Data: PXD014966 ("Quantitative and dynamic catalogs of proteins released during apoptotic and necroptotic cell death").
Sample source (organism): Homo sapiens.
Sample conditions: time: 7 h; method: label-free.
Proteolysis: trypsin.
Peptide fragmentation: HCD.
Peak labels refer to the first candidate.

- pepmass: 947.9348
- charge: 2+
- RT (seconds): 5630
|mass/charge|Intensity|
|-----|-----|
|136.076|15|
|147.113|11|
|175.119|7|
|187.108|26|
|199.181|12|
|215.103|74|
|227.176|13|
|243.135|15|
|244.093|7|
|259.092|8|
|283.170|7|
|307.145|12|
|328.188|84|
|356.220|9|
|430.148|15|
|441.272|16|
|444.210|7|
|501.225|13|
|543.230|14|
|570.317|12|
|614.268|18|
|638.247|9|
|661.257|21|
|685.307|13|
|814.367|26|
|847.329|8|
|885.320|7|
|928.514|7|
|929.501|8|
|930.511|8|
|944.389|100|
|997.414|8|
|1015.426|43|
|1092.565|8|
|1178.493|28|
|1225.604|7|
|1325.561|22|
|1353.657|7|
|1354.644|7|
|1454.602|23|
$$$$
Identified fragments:
136.076	immonium Y
147.113	y1
187.108	a2
199.181	int LI-CO
215.103	b2
227.176	int LI
243.135	int IE
307.145	y2
328.188	b3
356.220	int LIE
441.272	b4
501.225	y4
570.317	b5
661.257	y5
847.329	y6
944.389	y7
1015.426	y8
1178.493	y9
1325.561	y10
1454.602	y11
Best candidate: DVLIEFYAPWC[Carbamidomethyl]GHC[Carbamidomethyl]K
Estimated probability: 99%
Modifications: carbamidomethylation on C11 and carbamidomethylation on C14
Elemental formula: C87H123N21O23S2
Calculated monoisotopic mass: 1893.8542 Da
Precursor mass error: +0.4 ppm
Backbone bonds with an ion: 12 of 14
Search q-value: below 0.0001
Neutral mass: 1893.855 Da
Order not shown by the fragments: D1-V2, G12-H13